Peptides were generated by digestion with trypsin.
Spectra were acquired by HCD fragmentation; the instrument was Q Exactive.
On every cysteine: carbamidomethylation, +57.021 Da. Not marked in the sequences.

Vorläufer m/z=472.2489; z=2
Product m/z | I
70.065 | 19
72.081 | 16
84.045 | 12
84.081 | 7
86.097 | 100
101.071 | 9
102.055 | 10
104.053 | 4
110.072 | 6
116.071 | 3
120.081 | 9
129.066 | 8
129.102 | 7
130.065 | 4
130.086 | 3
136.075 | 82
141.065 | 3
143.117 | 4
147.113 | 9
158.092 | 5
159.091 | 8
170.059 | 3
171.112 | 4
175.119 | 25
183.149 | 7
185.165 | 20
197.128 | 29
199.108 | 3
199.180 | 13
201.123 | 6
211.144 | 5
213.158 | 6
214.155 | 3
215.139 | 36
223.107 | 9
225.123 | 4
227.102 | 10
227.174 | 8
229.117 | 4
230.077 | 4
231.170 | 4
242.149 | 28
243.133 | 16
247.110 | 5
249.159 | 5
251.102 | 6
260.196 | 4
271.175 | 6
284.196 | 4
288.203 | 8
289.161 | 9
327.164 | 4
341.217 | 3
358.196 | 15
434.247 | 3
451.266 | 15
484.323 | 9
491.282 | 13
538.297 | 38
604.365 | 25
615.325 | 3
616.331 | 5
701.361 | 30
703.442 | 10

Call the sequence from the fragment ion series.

Taking the precursor at m/z 472.2489 with its charge of 2+, we get a neutral mass of 942.483 Da.

Reading from the C-terminal end, the y series starts at water plus a proton (19.018):
y1 175.119: +156.101 = R
y2 288.203: +113.084 = L/I
y3 451.266: +163.063 = Y
y4 538.297: +87.031 = S
y5 701.361: +163.064 = Y
Step from the last y ion to MH+: 242.13 = maybe E + L/I, or K + N; order not shown

So far the sequence reads [gap 242.13]YSYLR, with masses in place of the unread parts. I and L are not distinguished.

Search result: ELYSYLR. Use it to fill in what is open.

242.13: EL, 242.127 by calculation
Total: 942.481 Da calculated, 942.483 Da from the precursor.

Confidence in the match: confident, 99%
Explained peaks: immonium E-H2O at 84.045, immonium L/I at 86.097, a1 at 102.055, immonium Y at 136.075, y1-NH3 at 158.092, y1 at 175.119, a2 at 215.139, internal YS-CO at 223.107, b2-H2O at 225.123, b2 at 243.133, internal YS at 251.102, y2-NH3 at 271.175, y2 at 288.203, y3 at 451.266, y4 at 538.297, y5 at 701.361